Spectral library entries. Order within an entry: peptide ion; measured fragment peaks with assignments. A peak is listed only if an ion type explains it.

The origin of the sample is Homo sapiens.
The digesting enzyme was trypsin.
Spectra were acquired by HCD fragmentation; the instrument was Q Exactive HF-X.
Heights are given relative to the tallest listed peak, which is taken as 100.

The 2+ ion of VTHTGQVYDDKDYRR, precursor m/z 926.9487
175.119	62	y1
239.113	8	internal-TH
320.171	9	b3-H2O
338.183	22	b3
439.232	10	b4
477.258	6	y3-NH3
494.282	52	y3
609.310	4	y4
624.307	11	b6
695.382	7	a7
719.401	8	y5-H2O
720.385	7	y5-NH3
723.378	13	b7
737.404	33	y5
758.364	5	y12++
817.886	7	y13-H2O++
826.890	13	y13++
834.419	6	y6-H2O
835.410	9	y6-NH3
852.426	35	y6
869.409	4	b8-NH3
917.946	70	p-H2O++
918.439	100	p-NH3++
1001.464	31	b9
1116.487	25	b10
1359.614	18	b12
1396.659	4	y11-H2O
1397.630	5	y11-NH3
1498.693	6	y12-NH3
1678.767	11	b14
Est. probability: 99%